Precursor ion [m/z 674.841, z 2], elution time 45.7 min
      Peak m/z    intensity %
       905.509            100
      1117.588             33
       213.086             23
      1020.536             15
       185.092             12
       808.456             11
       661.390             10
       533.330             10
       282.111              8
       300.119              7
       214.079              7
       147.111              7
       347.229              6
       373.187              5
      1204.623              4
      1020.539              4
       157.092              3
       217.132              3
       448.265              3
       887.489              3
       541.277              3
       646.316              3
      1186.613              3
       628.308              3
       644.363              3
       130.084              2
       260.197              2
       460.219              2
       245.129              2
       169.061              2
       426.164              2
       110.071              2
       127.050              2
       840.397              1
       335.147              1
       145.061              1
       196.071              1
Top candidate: GSSPDPFQSVSIK (99%)
PTMs: none
Share of listed intensity explained: 89%
Neutral mass: 1347.667 Da
Order taken from the database: G1-S2, S9-V10
Peak labels:
mz,ion
127.050,b_2-H2O
130.084,y_1-NH3
145.061,b_2
147.111,y_1
185.092,SP internal
213.086,PD internal
217.132,PF-CO internal
245.129,PF internal
260.197,y_2
282.111,SPD-H2O internal
300.119,SPD internal
347.229,y_3
373.187,PFQ internal
426.164,b_5-H2O
460.219,PFQS internal
533.330,y_5
644.363,y_6-NH3
646.316,PFQSVS internal
661.390,y_6
808.456,y_7
905.509,y_8
1020.536,y_9
1117.588,y_10
1186.613,y_11-H2O
1204.623,y_11

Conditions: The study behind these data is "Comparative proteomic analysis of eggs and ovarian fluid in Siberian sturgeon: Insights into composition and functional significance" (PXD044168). Taxon: Acipenser baerii. Protease used: trypsin. Data acquired on Orbitrap Exploris 480.